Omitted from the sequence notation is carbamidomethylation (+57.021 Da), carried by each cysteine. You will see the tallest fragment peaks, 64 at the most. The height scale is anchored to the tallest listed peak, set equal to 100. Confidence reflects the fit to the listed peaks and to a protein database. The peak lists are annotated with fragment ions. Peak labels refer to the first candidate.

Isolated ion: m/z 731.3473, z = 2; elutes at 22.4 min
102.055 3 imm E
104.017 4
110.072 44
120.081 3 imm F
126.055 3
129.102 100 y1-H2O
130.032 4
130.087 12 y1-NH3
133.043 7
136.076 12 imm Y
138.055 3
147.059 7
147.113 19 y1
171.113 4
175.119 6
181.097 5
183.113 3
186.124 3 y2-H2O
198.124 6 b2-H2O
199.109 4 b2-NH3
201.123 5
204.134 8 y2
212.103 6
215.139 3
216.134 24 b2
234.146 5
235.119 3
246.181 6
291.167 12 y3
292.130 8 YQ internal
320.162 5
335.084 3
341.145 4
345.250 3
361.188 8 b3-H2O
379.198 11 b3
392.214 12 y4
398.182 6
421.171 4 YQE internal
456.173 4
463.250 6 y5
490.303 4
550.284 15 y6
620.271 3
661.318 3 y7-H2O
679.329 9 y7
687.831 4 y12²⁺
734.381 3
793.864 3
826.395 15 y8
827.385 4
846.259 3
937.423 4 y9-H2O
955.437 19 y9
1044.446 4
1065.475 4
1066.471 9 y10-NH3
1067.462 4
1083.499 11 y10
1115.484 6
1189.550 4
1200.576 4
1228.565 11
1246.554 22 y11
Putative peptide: SKYQEFESATSGK (firm)
PTMs: none; Formula: C63H96N16O24; Bond coverage: 12 of 12; Protein's organism: Trichuris suis

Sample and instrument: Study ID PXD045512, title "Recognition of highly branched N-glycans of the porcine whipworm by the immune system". Sample species: Trichuris suis. The digestion used trypsin. The measurements were made on Q Exactive.